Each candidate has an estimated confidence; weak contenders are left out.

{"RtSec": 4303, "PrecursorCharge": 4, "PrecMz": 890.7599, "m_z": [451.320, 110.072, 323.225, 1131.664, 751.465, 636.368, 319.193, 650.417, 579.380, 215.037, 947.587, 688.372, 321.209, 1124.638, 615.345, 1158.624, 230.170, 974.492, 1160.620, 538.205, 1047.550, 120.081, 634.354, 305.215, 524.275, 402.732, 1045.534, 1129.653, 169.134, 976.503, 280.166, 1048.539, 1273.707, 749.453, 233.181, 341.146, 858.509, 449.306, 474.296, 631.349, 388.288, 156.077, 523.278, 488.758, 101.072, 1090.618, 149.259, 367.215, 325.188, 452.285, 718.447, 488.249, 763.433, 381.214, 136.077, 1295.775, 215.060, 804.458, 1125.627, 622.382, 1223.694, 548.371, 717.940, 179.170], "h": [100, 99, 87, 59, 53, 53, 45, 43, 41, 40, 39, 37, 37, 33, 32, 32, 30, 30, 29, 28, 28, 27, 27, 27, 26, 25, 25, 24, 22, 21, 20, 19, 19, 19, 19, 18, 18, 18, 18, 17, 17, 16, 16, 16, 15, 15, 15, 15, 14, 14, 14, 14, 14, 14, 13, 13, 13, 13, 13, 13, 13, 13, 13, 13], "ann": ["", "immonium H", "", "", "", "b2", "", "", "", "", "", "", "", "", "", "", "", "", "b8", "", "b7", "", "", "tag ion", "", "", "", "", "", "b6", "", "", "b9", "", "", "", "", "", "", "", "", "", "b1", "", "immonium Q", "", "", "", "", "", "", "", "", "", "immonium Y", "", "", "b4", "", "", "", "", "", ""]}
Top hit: (tmtpro)-W(diox)LPAGDALLQMITIHLPSPVTAQK(tmtpro)YR (low, 40%)

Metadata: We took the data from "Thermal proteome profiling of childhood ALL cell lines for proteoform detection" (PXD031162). Derived from Homo sapiens. Recorded for this sample: material: cells; health: childhood B cell precursor acute lymphoblastic leukemia; extract: soluble protein after heat treatment; fraction: 55. Protease: trypsin. Instrument: Q Exactive HF; fragmentation: HCD.